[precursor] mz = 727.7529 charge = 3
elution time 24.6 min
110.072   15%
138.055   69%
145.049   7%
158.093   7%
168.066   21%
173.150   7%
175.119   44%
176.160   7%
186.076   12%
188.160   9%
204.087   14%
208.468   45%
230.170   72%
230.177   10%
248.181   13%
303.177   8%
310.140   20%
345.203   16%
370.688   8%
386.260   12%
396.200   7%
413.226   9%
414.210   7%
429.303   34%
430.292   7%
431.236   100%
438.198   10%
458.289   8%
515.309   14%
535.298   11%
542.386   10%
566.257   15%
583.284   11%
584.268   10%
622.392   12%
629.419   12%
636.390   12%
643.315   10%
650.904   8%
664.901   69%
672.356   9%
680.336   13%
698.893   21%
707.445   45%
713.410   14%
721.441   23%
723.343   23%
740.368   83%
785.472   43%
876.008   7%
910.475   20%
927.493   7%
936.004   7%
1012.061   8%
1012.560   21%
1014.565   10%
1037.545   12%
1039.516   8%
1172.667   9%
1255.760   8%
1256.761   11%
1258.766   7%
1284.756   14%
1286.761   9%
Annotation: 175.119: y1, 303.177: y2, 431.236: y3, 643.315: y5, 740.368: y6, 370.688: y6²⁺, 910.475: y8, 1039.516: y9, 698.893: y10²⁺, 429.303: b2, 542.386: b3, 785.472: b5, 636.390: b7²⁺, 664.901: b8²⁺, 721.441: b9²⁺, 876.008: b12²⁺, 158.093: y1-NH3, 413.226: y3-H2O, 414.210: y3-NH3, 723.343: y6-NH3, 310.140: internal PPD, 438.198: internal PPDQ, 566.257: internal PPDQQ, 230.170: intact tag
Candidate peptides:
- AK(tmt)IQDK(tmt)EGIPPDQQR, probability 99%
Modifications: a TMT 6/10/11-plex tag on K2 and a TMT 6/10/11-plex tag on K6
Formula: C89[13C]8H163N25[15N]2O29
Calculated monoisotopic mass: 2180.2319 Da
Explained intensity: 54%
Backbone bonds with an ion: 11 of 14
Order taken from the database: A1-K2, Q4-D5, P11-D12

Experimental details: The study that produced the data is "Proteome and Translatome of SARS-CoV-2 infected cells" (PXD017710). Sample organism: Homo sapiens. Sample conditions: run type: fraction series; material: cells; fraction: 8. Proteolysis was carried out with trypsin. The spectra come from Q Exactive HF, and fragmentation was by HCD.